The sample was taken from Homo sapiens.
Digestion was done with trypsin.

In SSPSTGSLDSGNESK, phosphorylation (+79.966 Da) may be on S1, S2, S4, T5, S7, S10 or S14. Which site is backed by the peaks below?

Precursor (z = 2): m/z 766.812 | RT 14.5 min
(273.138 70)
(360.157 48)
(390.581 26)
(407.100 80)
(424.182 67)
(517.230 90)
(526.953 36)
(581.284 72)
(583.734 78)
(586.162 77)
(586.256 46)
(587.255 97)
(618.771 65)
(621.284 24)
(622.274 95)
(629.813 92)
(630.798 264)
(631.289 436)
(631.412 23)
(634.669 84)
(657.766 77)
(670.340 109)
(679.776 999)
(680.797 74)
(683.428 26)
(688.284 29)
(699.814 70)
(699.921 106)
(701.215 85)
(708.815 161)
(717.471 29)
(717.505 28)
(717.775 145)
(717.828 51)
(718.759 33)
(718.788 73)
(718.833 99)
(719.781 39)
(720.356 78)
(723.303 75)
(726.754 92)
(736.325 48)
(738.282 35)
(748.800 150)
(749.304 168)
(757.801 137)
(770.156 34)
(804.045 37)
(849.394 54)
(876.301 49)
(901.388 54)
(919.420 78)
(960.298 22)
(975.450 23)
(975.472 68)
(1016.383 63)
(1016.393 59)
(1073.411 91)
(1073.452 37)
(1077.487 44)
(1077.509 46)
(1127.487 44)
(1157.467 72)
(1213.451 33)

Ion(s) y9 at 1016.393 and y10 at 1073.411: match for S7, no match for T5. The signal assigned to y9 at 1016.393 and y10 at 1073.411 is compatible with S7 and not with S4. The modification must be on S7, not on S10, to fit y6 at 621.284 and y8 at 849.394. S7 is the site: SSPSTGS[+79.9663]LDSGNESK.

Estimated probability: 98%
Peak assignments: b6 (517.230), y6 (621.284), y13-H3PO4(2+) (630.798), y13(2+) (679.776), precursor-H3PO4(2+) (717.828), y14(2+) (723.303), precursor-H2O(2+) (757.801), y8 (849.394), b10-H3PO4 (901.388), y10-H3PO4 (975.450), y9 (1016.393), y10 (1073.411)